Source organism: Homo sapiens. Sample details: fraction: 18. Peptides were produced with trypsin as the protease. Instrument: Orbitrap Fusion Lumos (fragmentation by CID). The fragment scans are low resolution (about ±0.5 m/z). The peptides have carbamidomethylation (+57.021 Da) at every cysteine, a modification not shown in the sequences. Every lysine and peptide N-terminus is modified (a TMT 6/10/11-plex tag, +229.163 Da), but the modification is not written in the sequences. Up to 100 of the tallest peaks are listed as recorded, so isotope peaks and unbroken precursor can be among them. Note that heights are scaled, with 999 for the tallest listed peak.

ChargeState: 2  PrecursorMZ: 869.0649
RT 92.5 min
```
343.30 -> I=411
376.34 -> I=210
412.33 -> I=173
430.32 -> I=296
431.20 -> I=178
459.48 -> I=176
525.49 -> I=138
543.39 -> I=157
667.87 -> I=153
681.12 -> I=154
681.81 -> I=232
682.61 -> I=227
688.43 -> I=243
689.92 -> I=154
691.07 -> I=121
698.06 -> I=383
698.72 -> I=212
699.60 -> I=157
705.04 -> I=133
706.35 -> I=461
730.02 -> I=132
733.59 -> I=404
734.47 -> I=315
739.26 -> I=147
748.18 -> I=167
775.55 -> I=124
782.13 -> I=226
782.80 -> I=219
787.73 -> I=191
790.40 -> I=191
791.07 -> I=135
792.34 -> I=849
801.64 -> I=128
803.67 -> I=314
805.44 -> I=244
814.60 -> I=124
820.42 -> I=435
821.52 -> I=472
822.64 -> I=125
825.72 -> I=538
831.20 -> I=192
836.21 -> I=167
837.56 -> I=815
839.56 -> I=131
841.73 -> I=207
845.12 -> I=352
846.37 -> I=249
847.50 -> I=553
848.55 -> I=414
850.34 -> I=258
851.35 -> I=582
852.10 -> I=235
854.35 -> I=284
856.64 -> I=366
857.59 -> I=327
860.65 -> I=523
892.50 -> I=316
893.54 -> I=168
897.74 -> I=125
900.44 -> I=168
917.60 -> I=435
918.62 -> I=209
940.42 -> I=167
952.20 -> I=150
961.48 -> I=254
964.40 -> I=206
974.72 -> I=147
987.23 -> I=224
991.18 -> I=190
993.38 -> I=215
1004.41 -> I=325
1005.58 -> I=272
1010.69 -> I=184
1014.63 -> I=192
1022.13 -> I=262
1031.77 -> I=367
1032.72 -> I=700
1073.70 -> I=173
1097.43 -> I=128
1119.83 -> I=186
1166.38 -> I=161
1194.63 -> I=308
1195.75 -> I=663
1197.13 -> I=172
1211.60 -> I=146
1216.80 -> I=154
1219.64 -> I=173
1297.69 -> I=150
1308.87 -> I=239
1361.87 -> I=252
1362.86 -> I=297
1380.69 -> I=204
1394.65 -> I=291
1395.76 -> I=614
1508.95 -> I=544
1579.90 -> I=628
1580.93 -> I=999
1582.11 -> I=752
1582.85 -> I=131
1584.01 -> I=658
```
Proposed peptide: LSIYNALKK, probability 0.99
Modifications: only the fixed ones; Formula: C73[13C]12H144N15[15N]3O19; Precursor mass error: -0.9 ppm; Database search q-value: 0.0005; Source protein: Plectin (PLEC, Q15149); Precursor neutral mass: 1736.115 Da
Ions assigned:
b1: 343.30
y1: 376.34
b2-H2O: 412.33
b2: 430.32
y4++: 459.48
b3-H2O: 525.49
b3: 543.39
b4-H2O: 688.43
y8++: 698.06
b4: 706.35
y2: 733.59
b5: 820.42
y4: 917.60
y4 isotope: 918.62
b7: 1004.41
y5-NH3: 1014.63
y5: 1031.77
y6: 1194.63
b8: 1361.87